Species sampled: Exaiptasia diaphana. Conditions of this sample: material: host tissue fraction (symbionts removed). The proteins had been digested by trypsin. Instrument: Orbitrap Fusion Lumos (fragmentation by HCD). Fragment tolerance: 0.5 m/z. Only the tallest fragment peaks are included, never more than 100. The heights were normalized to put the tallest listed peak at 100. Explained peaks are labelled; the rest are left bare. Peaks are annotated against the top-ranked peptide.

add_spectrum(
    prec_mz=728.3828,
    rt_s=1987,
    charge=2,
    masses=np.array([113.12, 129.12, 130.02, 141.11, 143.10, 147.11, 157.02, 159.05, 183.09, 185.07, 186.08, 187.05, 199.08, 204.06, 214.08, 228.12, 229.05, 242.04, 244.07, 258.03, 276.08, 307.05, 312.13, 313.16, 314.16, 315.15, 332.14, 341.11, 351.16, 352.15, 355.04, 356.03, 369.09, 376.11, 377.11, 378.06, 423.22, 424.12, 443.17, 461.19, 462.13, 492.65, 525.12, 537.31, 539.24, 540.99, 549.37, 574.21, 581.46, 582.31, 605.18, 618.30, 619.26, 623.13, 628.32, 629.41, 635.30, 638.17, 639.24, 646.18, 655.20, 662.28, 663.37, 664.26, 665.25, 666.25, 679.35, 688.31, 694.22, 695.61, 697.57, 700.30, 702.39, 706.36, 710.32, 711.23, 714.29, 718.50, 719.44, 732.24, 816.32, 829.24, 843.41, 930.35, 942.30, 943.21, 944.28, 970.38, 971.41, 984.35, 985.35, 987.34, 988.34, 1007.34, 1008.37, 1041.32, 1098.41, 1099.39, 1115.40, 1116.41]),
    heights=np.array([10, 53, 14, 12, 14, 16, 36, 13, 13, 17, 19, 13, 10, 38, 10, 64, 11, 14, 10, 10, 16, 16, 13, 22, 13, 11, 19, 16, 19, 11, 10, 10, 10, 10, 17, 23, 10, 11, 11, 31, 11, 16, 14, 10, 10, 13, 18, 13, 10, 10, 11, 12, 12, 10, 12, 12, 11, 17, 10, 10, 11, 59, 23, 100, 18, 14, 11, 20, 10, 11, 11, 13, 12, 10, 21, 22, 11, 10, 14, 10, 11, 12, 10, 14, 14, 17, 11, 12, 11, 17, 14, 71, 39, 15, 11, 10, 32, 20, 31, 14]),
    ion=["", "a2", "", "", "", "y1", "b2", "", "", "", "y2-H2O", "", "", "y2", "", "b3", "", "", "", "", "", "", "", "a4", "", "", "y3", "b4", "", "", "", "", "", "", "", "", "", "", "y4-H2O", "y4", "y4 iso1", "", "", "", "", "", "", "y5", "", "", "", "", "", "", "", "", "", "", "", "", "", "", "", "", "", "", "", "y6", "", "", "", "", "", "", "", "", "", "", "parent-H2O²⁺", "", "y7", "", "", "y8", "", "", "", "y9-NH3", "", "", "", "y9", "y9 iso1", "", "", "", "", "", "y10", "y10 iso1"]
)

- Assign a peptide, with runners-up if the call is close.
  GVALQGNQNIEQGK (99%)

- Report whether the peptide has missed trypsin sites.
  Zero missed sites.

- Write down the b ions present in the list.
  b2, b3 and b4.

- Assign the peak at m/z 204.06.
  The ion at m/z 204.06 is y2, corresponding to the last 2 residues (GK), charge 1+.